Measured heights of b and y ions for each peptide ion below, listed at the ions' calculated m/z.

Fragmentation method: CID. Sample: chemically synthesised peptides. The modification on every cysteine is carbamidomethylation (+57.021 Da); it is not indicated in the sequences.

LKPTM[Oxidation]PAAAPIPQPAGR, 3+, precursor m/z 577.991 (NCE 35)
Masse 242.186, Int. 2 (b2)
Masse 313.174, Int. 55 (y6^2)
Masse 378.210, Int. 2 (b7^2)
Masse 400.230, Int. 26 (y4)
Masse 413.728, Int. 3 (b8^2)
Masse 418.243, Int. 32 (y8^2)
Masse 440.287, Int. 3 (b4)
Masse 449.247, Int. 12 (b9^2)
Masse 453.761, Int. 8 (y9^2)
Masse 489.280, Int. 2 (y10^2)
Masse 497.773, Int. 26 (b10^2)
Masse 528.289, Int. 2 (y5)
Masse 554.315, Int. 78 (b11^2)
Masse 587.322, Int. 2 (b5)
Masse 602.842, Int. 1 (b12^2)
Masse 625.342, Int. 100 (y6)
Masse 666.871, Int. 8 (b13^2)
Masse 738.426, Int. 3 (y7)
Masse 745.893, Int. 10 (y15^2)
Masse 750.916, Int. 1 (b15^2)
Masse 826.449, Int. 5 (b8)
Masse 835.478, Int. 23 (y8)
Masse 897.486, Int. 25 (b9)
Masse 906.516, Int. 1 (y9)
Masse 977.553, Int. 1 (y10)
Masse 1107.623, Int. 30 (b11)

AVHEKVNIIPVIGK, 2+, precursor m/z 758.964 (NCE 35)
Masse 308.172, Int. 13 (b3)
Masse 317.218, Int. 16 (y3)
Masse 416.287, Int. 3 (y4)
Masse 437.214, Int. 21 (b4)
Masse 476.813, Int. 2 (y9^2)
Masse 502.798, Int. 5 (b9^2)
Masse 513.340, Int. 92 (y5)
Masse 551.324, Int. 5 (b10^2)
Masse 565.309, Int. 15 (b5)
Masse 600.859, Int. 15 (b11^2)
Masse 626.424, Int. 21 (y6)
Masse 657.401, Int. 17 (b12^2)
Masse 664.378, Int. 15 (b6)
Masse 673.911, Int. 40 (y12^2)
Masse 685.911, Int. 10 (b13^2)
Masse 723.446, Int. 3 (y13^2)
Masse 739.508, Int. 6 (y7)
Masse 778.421, Int. 6 (b7)
Masse 853.551, Int. 28 (y8)
Masse 891.505, Int. 24 (b8)
Masse 952.619, Int. 36 (y9)
Masse 1004.589, Int. 100 (b9)
Masse 1080.714, Int. 23 (y10)
Masse 1101.641, Int. 4 (b10)
Masse 1200.710, Int. 13 (b11)
Masse 1209.757, Int. 14 (y11)
Masse 1313.794, Int. 11 (b12)
Masse 1346.815, Int. 2 (y12)
Masse 1370.815, Int. 2 (b13)

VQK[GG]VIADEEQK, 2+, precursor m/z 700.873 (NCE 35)
Masse 228.134, Int. 7 (b2)
Masse 275.171, Int. 5 (y2)
Masse 341.716, Int. 18 (b5^2)
Masse 404.214, Int. 4 (y3)
Masse 416.706, Int. 1 (y7^2)
Masse 434.748, Int. 3 (b7^2)
Masse 470.272, Int. 52 (b3)
Masse 499.269, Int. 1 (b8^2)
Masse 533.257, Int. 30 (y4)
Masse 569.341, Int. 37 (b4)
Masse 587.309, Int. 75 (y9^2)
Masse 627.820, Int. 1 (b10^2)
Masse 648.284, Int. 38 (y5)
Masse 651.338, Int. 12 (y10^2)
Masse 682.425, Int. 38 (b5)
Masse 719.321, Int. 82 (y6)
Masse 753.462, Int. 18 (b6)
Masse 832.405, Int. 100 (y7)
Masse 868.489, Int. 16 (b7)
Masse 931.473, Int. 86 (y8)
Masse 997.531, Int. 7 (b8)
Masse 1126.574, Int. 10 (b9)
Masse 1173.611, Int. 43 (y9)
Masse 1254.632, Int. 8 (b10)

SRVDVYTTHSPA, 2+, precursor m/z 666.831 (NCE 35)
Masse 274.140, Int. 3 (y3)
Masse 411.199, Int. 2 (y4)
Masse 458.236, Int. 8 (b4)
Masse 512.246, Int. 2 (y5)
Masse 530.265, Int. 20 (b9^2)
Masse 545.264, Int. 1 (y10^2)
Masse 557.304, Int. 4 (b5)
Masse 573.781, Int. 100 (b10^2)
Masse 613.294, Int. 5 (y6)
Masse 622.307, Int. 4 (b11^2)
Masse 623.315, Int. 2 (y11^2)
Masse 720.367, Int. 4 (b6)
Masse 776.357, Int. 2 (y7)
Masse 821.415, Int. 5 (b7)
Masse 875.426, Int. 4 (y8)
Masse 922.463, Int. 10 (b8)
Masse 1059.522, Int. 12 (b9)
Masse 1146.554, Int. 27 (b10)